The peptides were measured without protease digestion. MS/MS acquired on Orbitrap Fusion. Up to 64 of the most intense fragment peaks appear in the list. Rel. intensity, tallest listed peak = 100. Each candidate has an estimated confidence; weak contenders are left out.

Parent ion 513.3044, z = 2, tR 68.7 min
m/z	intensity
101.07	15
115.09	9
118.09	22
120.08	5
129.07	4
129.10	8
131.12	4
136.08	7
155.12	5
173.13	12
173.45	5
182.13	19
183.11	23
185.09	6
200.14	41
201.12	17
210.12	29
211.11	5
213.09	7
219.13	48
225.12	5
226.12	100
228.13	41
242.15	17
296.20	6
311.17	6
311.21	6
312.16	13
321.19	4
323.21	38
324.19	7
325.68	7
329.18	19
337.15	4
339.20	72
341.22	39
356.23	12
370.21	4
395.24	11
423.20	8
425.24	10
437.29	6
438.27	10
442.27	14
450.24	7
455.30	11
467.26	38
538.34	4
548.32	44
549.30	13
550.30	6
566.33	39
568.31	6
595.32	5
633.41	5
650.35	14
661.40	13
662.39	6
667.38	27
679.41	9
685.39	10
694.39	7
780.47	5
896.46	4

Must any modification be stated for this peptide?
No reportable modification.

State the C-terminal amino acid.
Valine, symbol V.

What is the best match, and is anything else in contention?
QVIPQLQTV, probability 0.99

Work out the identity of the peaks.
118.09 y1+, 219.13 y2+, 685.39 y6+, 228.13 b2+, 341.22 b3+, 438.27 b4+, 566.33 b5+, 679.41 b6+, 201.12 y2-H2O+, 329.18 y3-H2O+, 442.27 y4-H2O+, 667.38 y6-H2O+, 780.47 y7-H2O+, 210.12 b2-H2O+, 211.11 b2-NH3+, 323.21 b3-H2O+, 324.19 b3-NH3+, 548.32 b5-H2O+, 549.30 b5-NH3+, 661.40 b6-H2O+, 662.39 b6-NH3+, 200.14 a2+, 538.34 a5+, 226.12 int. PQ, 242.15 int. QL, 339.20 int. IPQ, 370.21 int. QLQ, 467.26 int. PQLQ, 568.31 int. PQLQT

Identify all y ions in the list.
y1, y2 and y6.

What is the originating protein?
Transcription factor Sp4 (SP4, Q02446), residues 166 to 174.